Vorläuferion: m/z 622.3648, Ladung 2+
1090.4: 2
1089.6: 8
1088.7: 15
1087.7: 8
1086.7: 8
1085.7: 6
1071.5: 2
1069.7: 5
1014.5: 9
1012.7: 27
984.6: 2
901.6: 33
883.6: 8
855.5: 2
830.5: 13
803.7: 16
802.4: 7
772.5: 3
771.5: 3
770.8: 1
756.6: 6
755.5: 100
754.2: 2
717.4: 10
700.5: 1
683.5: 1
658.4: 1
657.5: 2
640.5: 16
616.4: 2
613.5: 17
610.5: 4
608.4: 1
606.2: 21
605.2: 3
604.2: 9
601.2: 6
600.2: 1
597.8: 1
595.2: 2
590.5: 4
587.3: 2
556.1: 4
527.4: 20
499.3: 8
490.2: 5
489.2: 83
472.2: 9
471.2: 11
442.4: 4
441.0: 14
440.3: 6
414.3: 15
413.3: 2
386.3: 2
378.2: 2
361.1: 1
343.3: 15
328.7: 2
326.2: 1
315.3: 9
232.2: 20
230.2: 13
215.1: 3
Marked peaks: 232.2 y2; 489.2 y4; 604.2 y5; 717.4 y6; 830.5 y7; 901.6 y8; 343.3 b1; 414.3 b2; 527.4 b3; 640.5 b4; 755.5 b5; 883.6 b6; 1012.7 b7; 1069.7 b8; 215.1 y2-NH3; 471.2 y4-H2O; 587.3 y5-NH3; 315.3 a1; 499.3 a3; 613.5 prec-H2O^2+; 490.2 y4 iso1; 605.2 y5 iso1; 756.6 b5 iso1
Leading candidate: (tmt)-LALIDQEGR - firm, 99%
Mods: a TMT 6/10/11-plex tag on the N-terminus; Elemental formula: C51[13C]4H95N14[15N]O17

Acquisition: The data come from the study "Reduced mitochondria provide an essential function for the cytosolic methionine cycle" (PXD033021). Source organism: Paratrimastix pyriformis. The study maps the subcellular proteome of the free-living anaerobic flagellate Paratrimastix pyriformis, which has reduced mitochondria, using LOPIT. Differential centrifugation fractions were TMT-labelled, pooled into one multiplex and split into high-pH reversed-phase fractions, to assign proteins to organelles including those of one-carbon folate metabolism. Conditions of this sample: material: cells; tmt channels: differential centrifugation subcellular fractions (LOPIT). Peptides were generated by digestion with trypsin. Setup: Orbitrap Fusion, CID. The fragment scans are low resolution (about ±0.5 m/z).